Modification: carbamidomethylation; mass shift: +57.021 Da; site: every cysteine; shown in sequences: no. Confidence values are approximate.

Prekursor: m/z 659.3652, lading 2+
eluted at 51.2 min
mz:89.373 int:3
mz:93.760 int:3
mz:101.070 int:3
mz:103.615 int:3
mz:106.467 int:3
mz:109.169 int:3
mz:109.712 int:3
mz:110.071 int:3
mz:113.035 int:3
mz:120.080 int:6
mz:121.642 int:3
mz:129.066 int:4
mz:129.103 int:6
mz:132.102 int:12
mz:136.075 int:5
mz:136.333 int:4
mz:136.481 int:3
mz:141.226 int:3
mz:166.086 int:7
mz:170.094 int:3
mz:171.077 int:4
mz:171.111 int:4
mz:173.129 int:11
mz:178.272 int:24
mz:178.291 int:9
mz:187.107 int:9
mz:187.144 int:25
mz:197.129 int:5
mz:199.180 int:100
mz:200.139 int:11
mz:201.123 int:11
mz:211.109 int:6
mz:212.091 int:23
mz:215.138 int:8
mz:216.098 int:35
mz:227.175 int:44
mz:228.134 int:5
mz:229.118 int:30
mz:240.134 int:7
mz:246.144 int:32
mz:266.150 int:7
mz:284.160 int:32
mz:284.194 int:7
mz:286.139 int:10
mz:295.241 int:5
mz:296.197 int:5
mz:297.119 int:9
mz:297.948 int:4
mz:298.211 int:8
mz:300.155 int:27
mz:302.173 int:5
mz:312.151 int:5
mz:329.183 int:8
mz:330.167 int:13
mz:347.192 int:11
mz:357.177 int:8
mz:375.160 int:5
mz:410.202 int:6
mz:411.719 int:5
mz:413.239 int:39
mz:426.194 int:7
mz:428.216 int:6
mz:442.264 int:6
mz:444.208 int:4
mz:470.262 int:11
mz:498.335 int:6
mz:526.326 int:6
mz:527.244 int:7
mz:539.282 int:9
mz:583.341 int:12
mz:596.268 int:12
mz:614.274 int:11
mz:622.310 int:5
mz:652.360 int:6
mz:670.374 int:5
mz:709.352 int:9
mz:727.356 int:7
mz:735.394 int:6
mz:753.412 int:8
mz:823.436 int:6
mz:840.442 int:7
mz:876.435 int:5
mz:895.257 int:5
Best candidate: LIADLGSTSITNL
Assignment confidence: confident, 99%
Next best: none close
Mods: none
Elemental formula: C57H100N14O21
Theoretical neutral mass: 1316.7187 Da
Precursor error: -2.2 ppm
Share of listed intensity explained: 62%
Cleavages seen: 9 of 12
Measured neutral mass: 1316.716 Da
Residues whose order the peaks leave open: T8-I10
Peak assignments: 132.102 [y1], 246.144 [y2], 347.192 [y3], 735.394 [y7], 227.175 [b2], 298.211 [b3], 413.239 [b4], 526.326 [b5], 583.341 [b6], 670.374 [b7], 228.134 [y2-H2O], 229.118 [y2-NH3], 329.183 [y3-H2O], 330.167 [y3-NH3], 442.264 [y4-H2O], 652.360 [b7-H2O], 753.412 [b8-H2O], 840.442 [b9-H2O], 199.180 [a2], 171.111 [internal-LG], 173.129 [internal-SI-CO], 187.144 [internal-IT-CO], 197.129 [internal-IT-H2O], 201.123 [internal-SI], 215.138 [internal-IT], 216.098 [internal-TN], 284.160 [internal-TSI-H2O], 286.139 [internal-DLG], 300.155 [internal-IAD], 302.173 [internal-TSI], 357.177 [internal-ADLG]

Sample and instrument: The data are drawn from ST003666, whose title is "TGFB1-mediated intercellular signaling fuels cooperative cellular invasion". Species of origin: Homo sapiens. The sample: material: conditioned medium; strain: leader subpopulation. For digestion, trypsin was used. Spectra from Thermo Orbitrap Fusion Lumos Tribrid, fragmentation method HCD.